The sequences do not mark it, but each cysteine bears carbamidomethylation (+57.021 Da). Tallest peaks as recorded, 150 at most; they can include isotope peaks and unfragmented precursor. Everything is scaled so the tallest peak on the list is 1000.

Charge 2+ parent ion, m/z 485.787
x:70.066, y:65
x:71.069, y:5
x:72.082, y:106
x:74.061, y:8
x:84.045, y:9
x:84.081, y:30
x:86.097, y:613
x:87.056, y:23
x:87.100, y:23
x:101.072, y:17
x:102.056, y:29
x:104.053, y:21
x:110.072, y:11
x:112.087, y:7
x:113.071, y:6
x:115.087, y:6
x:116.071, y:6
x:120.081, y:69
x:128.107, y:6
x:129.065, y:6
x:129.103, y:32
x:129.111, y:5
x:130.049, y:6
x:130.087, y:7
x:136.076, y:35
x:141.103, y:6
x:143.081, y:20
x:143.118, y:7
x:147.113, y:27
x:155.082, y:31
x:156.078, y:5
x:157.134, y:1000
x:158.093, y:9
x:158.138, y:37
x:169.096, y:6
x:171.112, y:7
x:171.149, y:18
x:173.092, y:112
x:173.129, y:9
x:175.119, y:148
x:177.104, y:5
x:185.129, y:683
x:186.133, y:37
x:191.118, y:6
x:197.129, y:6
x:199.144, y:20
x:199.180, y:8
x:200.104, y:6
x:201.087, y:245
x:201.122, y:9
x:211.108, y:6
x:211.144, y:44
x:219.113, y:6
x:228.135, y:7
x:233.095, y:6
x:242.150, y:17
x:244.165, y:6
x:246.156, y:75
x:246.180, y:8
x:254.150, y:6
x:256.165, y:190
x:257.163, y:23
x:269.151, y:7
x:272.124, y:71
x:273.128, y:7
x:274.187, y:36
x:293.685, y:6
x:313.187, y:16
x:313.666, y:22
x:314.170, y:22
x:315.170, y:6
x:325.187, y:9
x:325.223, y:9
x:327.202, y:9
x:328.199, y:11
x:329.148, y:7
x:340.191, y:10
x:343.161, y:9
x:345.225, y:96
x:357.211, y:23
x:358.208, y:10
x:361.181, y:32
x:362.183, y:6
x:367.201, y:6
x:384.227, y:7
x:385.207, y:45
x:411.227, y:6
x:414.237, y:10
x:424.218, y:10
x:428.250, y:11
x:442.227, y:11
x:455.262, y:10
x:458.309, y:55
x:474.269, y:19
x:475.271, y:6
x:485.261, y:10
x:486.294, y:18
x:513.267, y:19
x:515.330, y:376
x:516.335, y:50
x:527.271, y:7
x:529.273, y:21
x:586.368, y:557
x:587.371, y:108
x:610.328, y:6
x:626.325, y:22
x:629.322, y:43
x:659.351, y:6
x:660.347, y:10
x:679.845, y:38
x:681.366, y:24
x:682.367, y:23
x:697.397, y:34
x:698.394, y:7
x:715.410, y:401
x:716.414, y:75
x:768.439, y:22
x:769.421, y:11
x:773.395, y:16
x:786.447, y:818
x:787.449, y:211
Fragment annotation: [(157.13, "a2"), (786.45, "y8"), (185.13, "b2"), (86.10, "immonium L/I"), (586.37, "y6"), (715.41, "y7"), (515.33, "y5"), (201.09, "internal AE"), (787.45, "y8 13C"), (256.17, "b3"), (175.12, "y1"), (173.09, "internal AE-CO"), (587.37, "y6 13C"), (72.08, "immonium V"), (345.23, "y3"), (716.41, "y7 13C"), (272.12, "internal AEA"), (458.31, "y4"), (516.34, "y5 13C"), (385.21, "b4"), (158.14, "a2 13C"), (186.13, "b2 13C"), (274.19, "y2"), (102.06, "immonium E"), (87.10, "immonium L/I 13C"), (357.21, "a4"), (257.16, "y2-NH3"), (314.17, "internal LAE"), (768.44, "y8-H2O"), (513.27, "b6"), (242.15, "internal AGL"), (101.07, "internal AG-CO"), (313.19, "internal AGLA"), (328.20, "y3-NH3"), (769.42, "y8-NH3"), (358.21, "y7(2+)"), (84.05, "immonium E-H2O"), (158.09, "y1-NH3"), (171.11, "internal GL"), (273.13, "internal AEA 13C"), (329.15, "internal AEAG"), (112.09, "immonium R-NH3"), (143.12, "internal GL-CO"), (129.07, "internal AG"), (367.20, "b4-H2O"), (293.69, "y6(2+)")]
Candidates, best first: {"ALAEAGLAVR": "99%"}
Modifications: none | Elemental formula: C42H75N13O13 | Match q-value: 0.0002 | Source protein: Bifunctional purine biosynthesis protein PurH (purH, A0ABX6ELY2) | Protein positions: 44-53 | Measured neutral mass: 969.559 Da

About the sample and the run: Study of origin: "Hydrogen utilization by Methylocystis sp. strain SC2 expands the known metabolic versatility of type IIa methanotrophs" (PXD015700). organism=Methylocystis hydrogenophila. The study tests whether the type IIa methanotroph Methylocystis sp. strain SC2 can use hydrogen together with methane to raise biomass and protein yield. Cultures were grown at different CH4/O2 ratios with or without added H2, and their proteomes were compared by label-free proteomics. Protease used: trypsin. Note that the instrument was Q Exactive.